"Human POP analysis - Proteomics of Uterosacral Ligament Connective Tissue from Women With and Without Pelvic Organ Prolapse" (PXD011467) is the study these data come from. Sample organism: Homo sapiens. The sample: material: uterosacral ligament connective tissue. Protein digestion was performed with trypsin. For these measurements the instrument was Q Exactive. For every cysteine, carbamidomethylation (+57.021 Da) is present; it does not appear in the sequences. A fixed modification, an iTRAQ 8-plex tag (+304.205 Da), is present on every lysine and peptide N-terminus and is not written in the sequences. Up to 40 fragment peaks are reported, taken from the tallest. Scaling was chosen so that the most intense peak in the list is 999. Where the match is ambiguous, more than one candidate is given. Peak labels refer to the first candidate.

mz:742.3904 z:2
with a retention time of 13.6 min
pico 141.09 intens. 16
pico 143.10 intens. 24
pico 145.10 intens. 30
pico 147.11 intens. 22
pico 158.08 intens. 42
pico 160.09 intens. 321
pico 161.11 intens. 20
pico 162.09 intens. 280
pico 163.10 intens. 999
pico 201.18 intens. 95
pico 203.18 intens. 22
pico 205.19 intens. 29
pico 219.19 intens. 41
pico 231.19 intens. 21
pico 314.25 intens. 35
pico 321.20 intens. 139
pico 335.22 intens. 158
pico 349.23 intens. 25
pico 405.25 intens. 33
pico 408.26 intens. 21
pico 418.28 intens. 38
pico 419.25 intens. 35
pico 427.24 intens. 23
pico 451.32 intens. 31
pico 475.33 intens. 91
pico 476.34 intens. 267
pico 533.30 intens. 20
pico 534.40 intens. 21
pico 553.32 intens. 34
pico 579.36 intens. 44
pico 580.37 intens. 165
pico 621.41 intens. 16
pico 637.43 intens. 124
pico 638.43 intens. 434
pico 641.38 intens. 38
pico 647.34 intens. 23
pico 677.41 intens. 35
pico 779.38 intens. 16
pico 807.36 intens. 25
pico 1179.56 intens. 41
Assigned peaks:
y1	451.32
y2	580.37
y3	677.41
b1	419.25
b2	533.30
b3	647.34
b4	807.36
a4	779.38
Best match: NNNCPEK [90%]
Calculated monoisotopic mass: 1482.7710 Da | Error: -3.2 ppm | From protein: Collagen alpha-2(VI) chain (COL6A2, P12110) | Location: 34-40 | Residues the ladder does not order: none